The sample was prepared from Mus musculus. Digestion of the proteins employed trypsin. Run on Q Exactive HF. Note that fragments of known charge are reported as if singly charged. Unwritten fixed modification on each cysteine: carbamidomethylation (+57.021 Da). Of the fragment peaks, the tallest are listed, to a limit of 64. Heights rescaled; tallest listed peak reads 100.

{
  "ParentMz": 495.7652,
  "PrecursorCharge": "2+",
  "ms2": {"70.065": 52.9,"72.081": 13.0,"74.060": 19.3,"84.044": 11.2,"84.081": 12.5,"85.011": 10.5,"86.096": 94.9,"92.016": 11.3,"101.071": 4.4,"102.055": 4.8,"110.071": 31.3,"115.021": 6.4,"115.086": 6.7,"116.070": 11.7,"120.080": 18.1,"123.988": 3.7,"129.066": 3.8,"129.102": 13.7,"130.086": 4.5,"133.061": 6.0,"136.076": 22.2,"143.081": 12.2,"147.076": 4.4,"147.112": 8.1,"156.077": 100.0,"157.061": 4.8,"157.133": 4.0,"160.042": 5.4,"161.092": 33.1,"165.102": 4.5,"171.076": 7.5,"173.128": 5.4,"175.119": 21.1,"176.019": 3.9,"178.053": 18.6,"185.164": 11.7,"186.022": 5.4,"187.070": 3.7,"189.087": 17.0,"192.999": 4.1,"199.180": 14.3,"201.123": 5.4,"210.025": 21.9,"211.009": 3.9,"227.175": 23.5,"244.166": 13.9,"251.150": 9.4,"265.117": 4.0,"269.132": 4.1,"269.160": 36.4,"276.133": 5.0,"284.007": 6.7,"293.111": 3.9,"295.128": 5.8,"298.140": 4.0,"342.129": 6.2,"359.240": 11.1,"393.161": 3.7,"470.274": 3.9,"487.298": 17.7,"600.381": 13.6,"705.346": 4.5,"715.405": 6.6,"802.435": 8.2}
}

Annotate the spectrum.
175.119	y(1) +R
359.240	y(3) +AL
487.298	y(4) +Q
600.381	y(5) +L
715.405	y(6) +D
802.435	y(7) +S
189.087	b(2) +TS
470.274	y(4)-NH3
171.076	b(2)-H2O
74.060	a(1)
161.092	a(2)
84.044	immonium Q-NH3
86.096	immonium L/I
101.071	immonium Q

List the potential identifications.
* TSSDLQALR	very high

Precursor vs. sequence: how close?
The error is +1.7 ppm relative to the theoretical m/z of 495.7644.

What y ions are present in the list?
y1, y3, y4, y5, y6 and y7.

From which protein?
Coiled-coil domain-containing protein 39 (Ccdc39, Q9D5Y1), residues 321 to 329.